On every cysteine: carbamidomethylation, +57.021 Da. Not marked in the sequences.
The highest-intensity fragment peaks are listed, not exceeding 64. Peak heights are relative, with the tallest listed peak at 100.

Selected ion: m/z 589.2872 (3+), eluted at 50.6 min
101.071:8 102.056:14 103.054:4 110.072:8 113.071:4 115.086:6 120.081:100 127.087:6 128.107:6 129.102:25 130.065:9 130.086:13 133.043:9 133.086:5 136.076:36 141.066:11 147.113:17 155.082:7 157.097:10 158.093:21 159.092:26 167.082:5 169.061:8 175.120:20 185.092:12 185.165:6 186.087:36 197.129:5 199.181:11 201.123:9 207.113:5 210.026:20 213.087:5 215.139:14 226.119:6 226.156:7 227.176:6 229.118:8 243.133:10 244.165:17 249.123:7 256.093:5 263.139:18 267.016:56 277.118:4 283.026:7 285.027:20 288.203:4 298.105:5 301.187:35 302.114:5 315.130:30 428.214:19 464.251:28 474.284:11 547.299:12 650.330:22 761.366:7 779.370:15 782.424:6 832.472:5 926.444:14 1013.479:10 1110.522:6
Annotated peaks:
| m/z | ion |
|---|---|
| 147.113 | y1 +K |
| 244.165 | y2 +P |
| 301.187 | y3 +G |
| 464.251 | y4 +Y |
| 650.330 | y5 +W |
| 779.370 | y6 +Q(deam) |
| 926.444 | y7 +F |
| 1013.479 | y8 +S |
| 1110.522 | y9 +P |
| 186.087 | b2 +NA |
| 315.130 | b3 +E |
| 428.214 | b4 +L |
| 129.102 | y1-H2O |
| 130.086 | y1-NH3 |
| 226.156 | y2-H2O |
| 169.061 | b2-NH3 |
| 298.105 | b3-NH3 |
| 158.093 | a2 |
| 127.087 | internal GP-CO |
| 155.082 | internal GP |
| 157.097 | internal PS-CO |
| 167.082 | internal PS-H2O |
| 185.092 | internal PS |
| 199.181 | internal LI-CO |
| 201.123 | internal ID-CO |
| 213.087 | internal DP |
| 215.139 | internal EL-CO |
| 227.176 | internal LI |
| 229.118 | internal ID |
| 243.133 | internal EL |
| 249.123 | internal FQ(deam)-CO |
| 277.118 | internal FQ(deam) |
| 102.056 | immonium E |
| 120.081 | immonium F |
| 136.076 | immonium Y |
| 159.092 | immonium W |
Proposed peptide: NAELIDPSFQ(deam)WYGPK [confident, 99%]
Modified residues: deamidation on Q10
Theoretical neutral mass: 1764.8359 Da
Error: +2.2 ppm
Intensity explained: 68%
Protein: Zona pellucida-binding protein 1 (ZPBP, Q9BS86)
Measured neutral mass: 1764.840 Da
Residues whose order the peaks leave open: N1-A2, I5-D6

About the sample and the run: The sample was sourced from Homo sapiens. Sample details: material: ejaculated spermatozoa. Digestion enzyme: trypsin. MS2 fragmentation method: HCD.